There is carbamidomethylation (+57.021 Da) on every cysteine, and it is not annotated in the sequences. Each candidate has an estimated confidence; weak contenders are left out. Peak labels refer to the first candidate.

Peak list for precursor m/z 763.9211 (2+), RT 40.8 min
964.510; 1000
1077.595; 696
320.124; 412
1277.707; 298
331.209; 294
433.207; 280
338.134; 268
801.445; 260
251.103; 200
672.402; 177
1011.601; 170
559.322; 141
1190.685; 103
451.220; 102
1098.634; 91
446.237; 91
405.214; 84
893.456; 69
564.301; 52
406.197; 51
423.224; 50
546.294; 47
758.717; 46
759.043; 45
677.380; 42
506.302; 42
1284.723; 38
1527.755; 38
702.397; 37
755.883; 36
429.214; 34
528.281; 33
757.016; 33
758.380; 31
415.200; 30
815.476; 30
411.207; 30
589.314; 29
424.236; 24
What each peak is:
589.314 → y6
702.397 → y7 +L
815.476 → y8 +L
1011.601 → y10 +PV
506.302 → y10(2+)
1098.634 → y11 +S
1284.723 → y12 +W
429.214 → b3 +ELW
411.207 → b3-H2O
Putative IDs:
1) ELWSPVLLWAGGAK [very likely, 90%]
Theoretical neutral mass: 1525.8293 Da; Error: -1.1 ppm; Backbone bonds with an ion: 6 of 13; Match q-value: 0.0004; Residues the ladder does not order: E1-L2, P5-V6, W9-K14

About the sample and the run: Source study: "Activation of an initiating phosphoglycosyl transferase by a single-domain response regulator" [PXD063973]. This one is from Myxococcus xanthus DK 1622. The protease here was trypsin. The instrument was Orbitrap Exploris 480, and the fragmentation method was HCD.